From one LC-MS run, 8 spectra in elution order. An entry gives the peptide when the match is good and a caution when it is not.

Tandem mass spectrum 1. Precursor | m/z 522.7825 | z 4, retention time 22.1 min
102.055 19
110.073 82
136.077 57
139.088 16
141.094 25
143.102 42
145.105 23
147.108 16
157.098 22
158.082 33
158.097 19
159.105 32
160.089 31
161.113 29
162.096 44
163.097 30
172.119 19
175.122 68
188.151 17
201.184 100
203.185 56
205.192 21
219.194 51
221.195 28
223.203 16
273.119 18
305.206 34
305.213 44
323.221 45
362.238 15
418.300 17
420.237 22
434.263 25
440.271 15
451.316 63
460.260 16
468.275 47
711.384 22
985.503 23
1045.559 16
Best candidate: [+304.2054]-YAHLSARPADEIAVDR (prob. 40%)
Matched peaks: immonium E 102.055, immonium H 110.073, immonium Y 136.077, y1 175.122, y2-NH3 273.119, whole tag 305.213, y4 460.260, b1 468.275, y9 985.503

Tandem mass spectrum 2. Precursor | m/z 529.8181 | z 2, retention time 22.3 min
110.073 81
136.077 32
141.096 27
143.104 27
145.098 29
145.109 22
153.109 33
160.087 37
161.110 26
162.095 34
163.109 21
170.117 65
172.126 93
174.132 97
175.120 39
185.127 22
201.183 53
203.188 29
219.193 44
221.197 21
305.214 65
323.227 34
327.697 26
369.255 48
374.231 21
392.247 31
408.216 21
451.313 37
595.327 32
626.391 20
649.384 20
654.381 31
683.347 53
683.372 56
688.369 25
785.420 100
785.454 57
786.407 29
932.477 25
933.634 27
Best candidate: unknown

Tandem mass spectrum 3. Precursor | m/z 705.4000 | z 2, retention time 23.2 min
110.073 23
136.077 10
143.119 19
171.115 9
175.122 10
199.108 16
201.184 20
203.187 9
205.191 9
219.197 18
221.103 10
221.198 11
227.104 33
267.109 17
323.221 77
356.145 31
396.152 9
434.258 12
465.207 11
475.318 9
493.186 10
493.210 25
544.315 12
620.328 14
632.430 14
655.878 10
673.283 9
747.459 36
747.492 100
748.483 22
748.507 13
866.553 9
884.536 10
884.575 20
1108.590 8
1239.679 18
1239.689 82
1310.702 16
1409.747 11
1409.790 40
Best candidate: none found

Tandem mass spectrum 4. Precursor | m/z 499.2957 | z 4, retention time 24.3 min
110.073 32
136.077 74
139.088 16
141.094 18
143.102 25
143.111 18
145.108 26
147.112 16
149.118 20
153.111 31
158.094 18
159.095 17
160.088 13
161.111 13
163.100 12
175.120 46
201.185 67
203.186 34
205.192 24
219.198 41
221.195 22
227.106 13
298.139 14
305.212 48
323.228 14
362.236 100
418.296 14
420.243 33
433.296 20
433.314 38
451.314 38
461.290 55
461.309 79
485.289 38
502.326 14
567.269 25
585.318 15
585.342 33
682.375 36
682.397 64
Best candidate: no peptide assigned

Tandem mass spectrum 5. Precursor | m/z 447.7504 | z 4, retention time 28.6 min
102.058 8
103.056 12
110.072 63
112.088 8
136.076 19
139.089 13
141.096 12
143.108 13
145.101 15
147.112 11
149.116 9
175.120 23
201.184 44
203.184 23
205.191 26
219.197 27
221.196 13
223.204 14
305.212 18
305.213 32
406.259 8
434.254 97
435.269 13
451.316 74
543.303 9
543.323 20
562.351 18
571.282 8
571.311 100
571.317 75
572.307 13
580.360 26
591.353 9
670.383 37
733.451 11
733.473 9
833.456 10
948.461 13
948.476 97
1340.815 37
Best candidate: [+304.2054]-EHVYDLFEK[+304.2054] (prob. 95%)
Theoretical neutral mass: 1786.9715 Da
Matched peaks: immonium H 110.072, immonium Y 136.076, whole tag 305.213, a1 406.259, b1 434.254, y1 451.316, a2 543.323, y2-H2O 562.351, b2 571.317, y2 580.360, b3 670.383, b4 833.456, b5 948.476

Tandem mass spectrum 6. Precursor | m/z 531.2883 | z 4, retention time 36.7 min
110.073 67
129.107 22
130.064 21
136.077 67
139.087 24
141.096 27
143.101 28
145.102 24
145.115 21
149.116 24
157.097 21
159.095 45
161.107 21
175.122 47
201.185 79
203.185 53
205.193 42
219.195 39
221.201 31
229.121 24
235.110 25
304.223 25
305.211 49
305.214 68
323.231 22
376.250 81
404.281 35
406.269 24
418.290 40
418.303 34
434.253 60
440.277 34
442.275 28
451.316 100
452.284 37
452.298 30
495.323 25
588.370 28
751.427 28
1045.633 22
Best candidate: [+304.2054]-AFLDFC[+57.0215]HSFLEK[+304.2054] (prob. 25%)
Matched peaks: immonium H 110.073, whole tag 305.214, b1 376.250, y1 451.316, a2 495.323, b4 751.427

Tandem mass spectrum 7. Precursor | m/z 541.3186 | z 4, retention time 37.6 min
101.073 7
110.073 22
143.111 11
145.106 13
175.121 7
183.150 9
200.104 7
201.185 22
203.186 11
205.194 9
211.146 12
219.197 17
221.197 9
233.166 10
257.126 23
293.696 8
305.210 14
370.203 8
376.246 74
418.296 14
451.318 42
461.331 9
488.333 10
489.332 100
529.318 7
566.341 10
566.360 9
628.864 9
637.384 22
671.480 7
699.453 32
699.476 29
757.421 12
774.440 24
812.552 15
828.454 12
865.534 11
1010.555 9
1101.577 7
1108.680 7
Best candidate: [+304.2054]-IPAINQTIIEANEK[+304.2054] (prob. 60%); [+304.2054]-LAVGMSDSVK[+304.2054]DK[+304.2054] (prob. 10%)
Matched peaks (best match): whole tag 305.210, b1 418.296, y1 451.318, a4 671.480, b4 699.476

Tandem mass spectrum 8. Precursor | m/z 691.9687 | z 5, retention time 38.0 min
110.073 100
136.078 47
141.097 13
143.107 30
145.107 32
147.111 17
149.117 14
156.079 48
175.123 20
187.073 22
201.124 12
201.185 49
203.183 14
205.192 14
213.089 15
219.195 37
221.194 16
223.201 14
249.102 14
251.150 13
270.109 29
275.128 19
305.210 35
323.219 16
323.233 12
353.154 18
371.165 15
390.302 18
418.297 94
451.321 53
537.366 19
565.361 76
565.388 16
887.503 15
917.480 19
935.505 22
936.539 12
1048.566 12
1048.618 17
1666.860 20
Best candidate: [+304.2054]-IFPGDTILETGEVIPPMK[+304.2054]EFPDQHH (prob. 70%)
Matched peaks: immonium H 110.073, y1 156.079, PGD internal 270.109, y2-H2O 275.128, a1 390.302, b1 418.297, a2 537.366, b2 565.361, PPMK[+304.2054]E internal 887.503, b6 935.505, b7 1048.618, y11 1666.860

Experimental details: Sample source (organism): Felis catus. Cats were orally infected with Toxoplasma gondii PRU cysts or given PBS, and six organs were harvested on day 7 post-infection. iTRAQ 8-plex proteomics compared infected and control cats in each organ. Sample conditions: time: 7 days post-infection. The peptides result from digestion with trypsin. What were the spectra measured on? TripleTOF 5600.